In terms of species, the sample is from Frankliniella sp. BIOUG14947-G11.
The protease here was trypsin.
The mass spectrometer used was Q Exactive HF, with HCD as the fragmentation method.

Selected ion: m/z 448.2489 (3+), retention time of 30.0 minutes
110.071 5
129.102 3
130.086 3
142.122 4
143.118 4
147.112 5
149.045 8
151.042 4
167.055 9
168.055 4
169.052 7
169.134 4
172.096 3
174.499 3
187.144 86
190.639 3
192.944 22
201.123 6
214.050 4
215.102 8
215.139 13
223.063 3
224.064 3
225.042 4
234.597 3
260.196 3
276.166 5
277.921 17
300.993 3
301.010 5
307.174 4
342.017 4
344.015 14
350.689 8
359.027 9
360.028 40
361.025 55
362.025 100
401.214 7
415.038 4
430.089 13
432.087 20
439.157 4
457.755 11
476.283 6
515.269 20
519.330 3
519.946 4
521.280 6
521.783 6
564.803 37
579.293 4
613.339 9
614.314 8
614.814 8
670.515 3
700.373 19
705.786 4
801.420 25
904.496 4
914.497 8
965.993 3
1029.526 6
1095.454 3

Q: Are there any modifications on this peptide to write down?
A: The answer is yes: lactylation on K9.

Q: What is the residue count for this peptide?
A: Length: 11 residues.

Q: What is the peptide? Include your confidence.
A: TIVDITSHK[Lactyl]TR (90%)

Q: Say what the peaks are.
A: imm(H) (110.071) | a2 (187.144) | b2 (215.139) | y2 (276.166) | y4 2+ (307.174) | y5 2+ (350.689) | y6 2+ (401.214) | y7 2+ (457.755) | y3 (476.283) | y8 2+ (515.269) | y9 2+ (564.803) | y4 (613.339) | y5 (700.373) | y6 (801.420) | y7 (914.497) | y8 (1029.526)

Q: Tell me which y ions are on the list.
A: y2, y3, y4, y5, y6, y7, y8 and y9.

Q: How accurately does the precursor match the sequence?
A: The calculated value is m/z 448.2490, and the resulting error is -0.3 ppm.